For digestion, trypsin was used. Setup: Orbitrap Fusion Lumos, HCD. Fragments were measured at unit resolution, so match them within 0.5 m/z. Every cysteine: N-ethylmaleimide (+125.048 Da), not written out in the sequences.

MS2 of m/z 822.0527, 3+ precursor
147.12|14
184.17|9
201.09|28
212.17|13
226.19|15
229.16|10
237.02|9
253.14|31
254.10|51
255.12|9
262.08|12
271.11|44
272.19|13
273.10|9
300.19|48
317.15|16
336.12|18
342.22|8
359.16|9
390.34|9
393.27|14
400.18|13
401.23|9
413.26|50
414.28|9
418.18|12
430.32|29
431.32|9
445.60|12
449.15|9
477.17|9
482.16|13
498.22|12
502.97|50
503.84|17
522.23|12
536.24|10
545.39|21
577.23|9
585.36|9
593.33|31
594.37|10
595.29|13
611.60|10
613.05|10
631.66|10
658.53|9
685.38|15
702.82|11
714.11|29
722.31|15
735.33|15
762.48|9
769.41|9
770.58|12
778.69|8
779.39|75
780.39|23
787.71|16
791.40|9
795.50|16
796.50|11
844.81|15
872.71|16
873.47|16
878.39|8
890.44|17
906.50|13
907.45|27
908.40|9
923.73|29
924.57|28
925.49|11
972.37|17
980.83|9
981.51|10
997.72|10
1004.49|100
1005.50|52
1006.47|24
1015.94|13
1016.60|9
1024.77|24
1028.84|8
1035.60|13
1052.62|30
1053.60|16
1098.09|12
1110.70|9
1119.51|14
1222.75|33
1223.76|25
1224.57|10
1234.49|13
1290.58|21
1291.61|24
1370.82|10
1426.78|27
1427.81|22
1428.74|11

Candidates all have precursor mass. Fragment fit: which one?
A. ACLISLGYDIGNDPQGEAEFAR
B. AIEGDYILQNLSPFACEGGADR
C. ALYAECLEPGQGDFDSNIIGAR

Candidate A, ACLISLGYDIGNDPQGEAEFAR. Tally of matched b and y ions: 16 for A, 5 for B and 1 for C.

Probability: 99%
Fragment ions:
y2-NH3	229.16
b2	300.19
y7^2	390.34
y3	393.27
b3	413.26
b3+i	414.28
y9^2	502.97
y4	522.23
a5	585.36
y5	593.33
y5+i	594.37
b5-H2O	595.29
y13^2	702.82
y6	722.31
y7	779.39
y7+i	780.39
y8-NH3	890.44
y8	907.45
y8+i	908.40
y9	1004.49
y9+i	1005.50
y10	1119.51
y12	1290.58